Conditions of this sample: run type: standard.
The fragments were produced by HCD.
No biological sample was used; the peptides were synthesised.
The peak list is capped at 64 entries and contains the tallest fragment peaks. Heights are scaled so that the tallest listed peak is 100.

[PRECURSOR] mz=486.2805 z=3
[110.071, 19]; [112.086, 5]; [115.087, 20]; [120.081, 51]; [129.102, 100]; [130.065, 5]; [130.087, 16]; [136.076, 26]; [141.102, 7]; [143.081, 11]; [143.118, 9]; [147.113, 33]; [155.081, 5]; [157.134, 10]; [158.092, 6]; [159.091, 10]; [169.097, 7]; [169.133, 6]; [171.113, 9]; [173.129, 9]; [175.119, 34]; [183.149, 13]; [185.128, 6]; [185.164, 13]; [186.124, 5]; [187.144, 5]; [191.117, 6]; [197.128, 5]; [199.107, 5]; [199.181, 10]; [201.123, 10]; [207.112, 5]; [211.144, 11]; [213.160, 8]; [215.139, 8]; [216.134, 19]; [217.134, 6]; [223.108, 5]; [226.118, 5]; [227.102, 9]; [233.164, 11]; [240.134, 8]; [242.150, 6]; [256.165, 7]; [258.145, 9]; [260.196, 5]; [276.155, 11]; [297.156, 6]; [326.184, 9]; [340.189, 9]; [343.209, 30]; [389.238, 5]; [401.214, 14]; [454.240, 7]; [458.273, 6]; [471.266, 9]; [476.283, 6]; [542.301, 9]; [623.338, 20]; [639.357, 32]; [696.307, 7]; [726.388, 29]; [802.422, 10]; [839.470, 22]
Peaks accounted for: {"y1": 175.119, "y3": 343.209, "y4": 471.266, "y5": 542.301, "y6": 639.357, "y7": 726.388, "y8": 839.470, "b2": 143.081, "b3": 256.165, "y1-NH3": 158.092, "y3-NH3": 326.184, "y4-NH3": 454.240, "a2": 115.087, "internal PAQ": 297.156, "internal LFSK": 476.283, "immonium R-NH3": 112.086, "immonium F": 120.081}
Matches:
* AALFSKLSPAQPAR - very strong, 99%
Modified residues: none; Chemical formula: C66H109N19O18; Share of listed intensity explained: 35%; Backbone bonds with an ion: 9 of 13; Order not shown by the fragments: F4-K6, P12-A13